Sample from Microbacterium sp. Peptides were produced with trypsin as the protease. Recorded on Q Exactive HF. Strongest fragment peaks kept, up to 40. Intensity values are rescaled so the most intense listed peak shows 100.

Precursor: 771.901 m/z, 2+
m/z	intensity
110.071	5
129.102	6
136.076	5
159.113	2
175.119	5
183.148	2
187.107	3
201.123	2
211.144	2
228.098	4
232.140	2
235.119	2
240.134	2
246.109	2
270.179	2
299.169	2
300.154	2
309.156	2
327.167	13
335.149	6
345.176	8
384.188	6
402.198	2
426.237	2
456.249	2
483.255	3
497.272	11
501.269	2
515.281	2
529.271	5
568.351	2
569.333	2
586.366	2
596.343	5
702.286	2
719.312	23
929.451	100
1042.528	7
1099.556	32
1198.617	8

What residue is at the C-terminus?
Arginine (R)

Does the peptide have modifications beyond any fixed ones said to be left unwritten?
Yes, it has carbamidomethylation on C14.

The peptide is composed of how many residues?
15 residues long.

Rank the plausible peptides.
VSGTVGLPLPGTEC[+57.0215]R (prob. 99%)

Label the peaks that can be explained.
a2 (159.11) | y1 (175.12) | LP-CO internal (183.15) | b2 (187.11) | TV internal (201.12) | LP internal (211.14) | SGT-H2O internal (228.10) | SGT internal (246.11) | VGL internal (270.18) | b4-H2O (327.17) | y2 (335.15) | b4 (345.18) | b5-H2O (426.24) | b6-H2O (483.26) | b6 (501.27) | b7-H2O (596.34) | y6-NH3 (702.29) | y6 (719.31) | y8 (929.45) | y9 (1042.53) | y10 (1099.56) | y11 (1198.62)

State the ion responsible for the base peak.
That peak, m/z 929.451, is y8: the last 8 residues (PLPGTECR), charge 1+.